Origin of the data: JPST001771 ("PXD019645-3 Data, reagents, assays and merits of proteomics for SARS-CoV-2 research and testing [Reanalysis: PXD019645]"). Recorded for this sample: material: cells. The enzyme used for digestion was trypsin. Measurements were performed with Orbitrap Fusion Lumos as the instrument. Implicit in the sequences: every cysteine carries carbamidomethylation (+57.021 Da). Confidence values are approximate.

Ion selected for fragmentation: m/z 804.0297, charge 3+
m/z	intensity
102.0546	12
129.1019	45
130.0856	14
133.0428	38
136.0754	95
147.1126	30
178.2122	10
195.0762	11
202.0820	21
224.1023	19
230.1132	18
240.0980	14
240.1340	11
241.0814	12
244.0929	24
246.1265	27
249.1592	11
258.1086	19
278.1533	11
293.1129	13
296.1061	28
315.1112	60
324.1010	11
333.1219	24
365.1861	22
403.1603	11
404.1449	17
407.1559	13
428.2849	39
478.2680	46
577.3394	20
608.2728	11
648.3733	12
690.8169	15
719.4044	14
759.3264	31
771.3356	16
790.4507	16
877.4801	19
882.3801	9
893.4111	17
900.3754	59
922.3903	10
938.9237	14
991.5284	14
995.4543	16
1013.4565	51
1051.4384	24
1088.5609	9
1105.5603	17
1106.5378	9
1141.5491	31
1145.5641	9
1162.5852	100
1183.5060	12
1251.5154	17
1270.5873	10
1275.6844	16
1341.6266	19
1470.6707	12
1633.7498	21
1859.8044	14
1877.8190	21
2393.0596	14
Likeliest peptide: QEYLNEYEAEKIEYNESMK (almost certain, 99%)
Molecular formula: C105H156N24O39S | Calculated monoisotopic mass: 2409.0682 Da | Precursor mass error: -0.4 ppm | Intensity explained: 53% | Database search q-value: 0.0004 | Neutral mass: 2409.067 Da
Peaks accounted for:
102.0546  immonium E
129.1019  y1-H2O
130.0856  y1-NH3
136.0754  immonium Y
147.1126  y1
230.1132  a2
240.0980  b2-H2O
241.0814  b2-NH3
244.0929  NE internal
258.1086  b2
278.1533  y2
293.1129  EY internal
365.1861  y3
403.1603  b3-H2O
404.1449  b3-NH3
407.1559  NEY internal
608.2728  y5
759.3264  b6-H2O
771.3356  y6
882.3801  y7-H2O
893.4111  b14-NH3++
900.3754  y7
922.3903  b7-H2O
938.9237  y15++
995.4543  y16++
1013.4565  y8
1051.4384  b8-H2O
1141.5491  y9
1251.5154  b10-H2O
1270.5873  y10
1341.6266  y11
1470.6707  y12
1633.7498  y13
1859.8044  y15-NH3